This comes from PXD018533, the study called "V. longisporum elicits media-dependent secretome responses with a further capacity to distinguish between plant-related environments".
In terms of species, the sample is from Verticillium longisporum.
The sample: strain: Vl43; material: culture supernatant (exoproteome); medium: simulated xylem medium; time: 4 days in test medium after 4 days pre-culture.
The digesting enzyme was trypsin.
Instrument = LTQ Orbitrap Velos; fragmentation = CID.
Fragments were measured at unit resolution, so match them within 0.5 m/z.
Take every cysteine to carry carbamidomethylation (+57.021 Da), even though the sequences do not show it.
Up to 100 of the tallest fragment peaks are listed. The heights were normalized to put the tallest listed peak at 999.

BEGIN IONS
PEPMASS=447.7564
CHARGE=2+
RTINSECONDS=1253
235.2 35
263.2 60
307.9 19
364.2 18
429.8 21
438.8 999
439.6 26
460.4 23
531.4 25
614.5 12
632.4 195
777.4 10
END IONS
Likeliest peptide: VYTATLAR 0.90
Modifications: none
Precursor error: +1.3 ppm
Bond coverage: 3 of 7
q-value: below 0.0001
Assigned peaks:
235.2 → a2
263.2 → b2
364.2 → b3
438.8 → precursor-H2O 2+
460.4 → y4
531.4 → y5
632.4 → y6
777.4 → y7-H2O